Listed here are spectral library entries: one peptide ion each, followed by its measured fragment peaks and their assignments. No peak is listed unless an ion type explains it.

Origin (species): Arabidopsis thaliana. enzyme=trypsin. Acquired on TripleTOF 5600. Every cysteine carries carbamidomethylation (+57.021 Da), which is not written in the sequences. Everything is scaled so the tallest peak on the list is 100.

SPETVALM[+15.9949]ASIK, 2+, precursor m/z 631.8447
147.117; 7 y1
157.101; 17 a2
185.095; 27 b2
227.103; 12 PE internal
296.128; 20 b3-18
314.137; 26 b3
332.168; 12 ALM[+15.9949] internal
347.231; 16 y3
397.176; 39 b4-18
415.188; 23 b4
418.269; 16 y4
496.238; 26 b5-18
514.253; 14 b5
565.310; 25 y5
567.278; 12 b6-18
585.300; 18 b6
588.327; 24 y11^2+
614.387; 19 y6-64
622.840; 16 parent-18^2+
678.390; 41 y6
685.429; 53 y7-64
698.368; 8 b7
749.425; 100 y7
848.496; 62 y8
885.552; 31 y9-64
949.548; 70 y9
1014.592; 23 y10-64
1078.578; 45 y10
Posterior probability: 99%

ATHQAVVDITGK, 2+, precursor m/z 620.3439
310.157; 50 b3
418.270; 56 y4
438.213; 33 b4
509.247; 28 b5
533.299; 24 y5
534.298; 58 y10^2+
632.375; 41 y6
731.431; 51 y7
802.484; 59 y8
805.369; 28 b8-17
822.427; 36 b8
913.501; 29 y9-17
930.516; 100 y9
Posterior probability: 99%

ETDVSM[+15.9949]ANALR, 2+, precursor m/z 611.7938
158.092; 10 y1-17
231.095; 13 b2
328.108; 20 b3-18
346.126; 23 b3
359.241; 15 y3
381.180; 25 y7-17^2+
389.703; 10 y7^2+
473.289; 15 y4
544.329; 99 y5
627.361; 10 y6-64
691.362; 25 y6
714.397; 67 y7-64
778.390; 100 y7
813.457; 8 y8-64
917.372; 8 b9-18
992.486; 26 y9
Posterior probability: 99%

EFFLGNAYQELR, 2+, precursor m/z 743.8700
120.081; 16 imm. F
249.128; 27 a2
259.111; 8 b2-18
277.118; 25 b2
288.208; 13 y2
292.131; 4 YQ internal
295.143; 4 FF internal
356.193; 3 LGNA internal
406.179; 14 b3-18
417.250; 5 y3
424.194; 10 b3
519.259; 7 b4-18
545.303; 12 y4
691.324; 10 b6-17
708.374; 20 y5
761.372; 6 b7-18
779.409; 20 y6
893.439; 19 y7
933.440; 11 y8-17
950.473; 100 y8
1063.559; 48 y9
1210.626; 25 y10
Posterior probability: 99%